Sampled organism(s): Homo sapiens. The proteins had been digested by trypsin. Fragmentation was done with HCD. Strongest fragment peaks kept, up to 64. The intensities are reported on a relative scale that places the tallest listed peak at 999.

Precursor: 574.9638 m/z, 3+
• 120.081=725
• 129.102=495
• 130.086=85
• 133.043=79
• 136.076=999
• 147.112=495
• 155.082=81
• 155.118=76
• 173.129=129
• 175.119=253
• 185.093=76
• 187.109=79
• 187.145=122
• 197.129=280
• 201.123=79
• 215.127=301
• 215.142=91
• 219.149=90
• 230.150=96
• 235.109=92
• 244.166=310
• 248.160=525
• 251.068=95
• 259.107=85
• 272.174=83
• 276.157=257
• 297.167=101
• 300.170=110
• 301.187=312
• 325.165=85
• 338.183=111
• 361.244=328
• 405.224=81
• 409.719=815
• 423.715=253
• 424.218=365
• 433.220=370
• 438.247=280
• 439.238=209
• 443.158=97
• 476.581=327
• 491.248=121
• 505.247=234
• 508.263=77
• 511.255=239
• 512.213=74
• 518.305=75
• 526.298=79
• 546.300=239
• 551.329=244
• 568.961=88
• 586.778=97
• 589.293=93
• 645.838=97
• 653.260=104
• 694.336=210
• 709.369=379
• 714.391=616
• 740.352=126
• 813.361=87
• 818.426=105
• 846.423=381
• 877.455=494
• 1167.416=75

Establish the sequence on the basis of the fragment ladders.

The precursor is at m/z 574.9638, its charge is 3+, and its neutral mass is 1721.870 Da.

Series: y; read from: C-terminus; start: water plus a proton (19.018):
y1 147.112: +128.094 = K
y2 244.166: +97.054 = P
y3 301.187: +57.021 = G
y4 438.247: +137.060 = H
y5 551.329: +113.082 = L/I
y6 714.391: +163.062 = Y
y7 877.455: +163.064 = Y
Gap from the last y ion to MH+: 845.42 = an open gap

In the b series, reading runs from the N-terminus and begins at a proton (1.007):
b 433.220: +432.213 = an open gap
b 546.300: +113.080 = L/I
b 709.369: +163.069 = Y
b 846.423: +137.054 = H

These steps get as far as [432.213]LYHYYLHGPK, leaving the gaps open. L = Leu or Ile.

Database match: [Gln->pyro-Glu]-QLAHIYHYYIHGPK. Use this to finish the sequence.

432.213 Da is [Gln->pyro-Glu]-QLAH, whose residues add up to 432.212.
Whole peptide: calculated 1721.868 Da, measured 1721.870.

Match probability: 0.99
Assigned peaks:
129.10  y1-H2O
130.09  y1-NH3
136.08  Imm-Y
147.11  y1
155.08  internal GP
197.13  a2
244.17  y2
301.19  y3
405.22  a4
423.72  b7^2
433.22  b4
438.25  y4
476.58  y11^3
505.25  b8^2
518.31  a5
546.30  b5
551.33  y5
568.96  prec-H2O^3
586.78  b9^2
589.29  y9^2
645.84  y10^2
709.37  b6
714.39  y6
740.35  b12^2
818.43  a7
846.42  b7
877.46  y7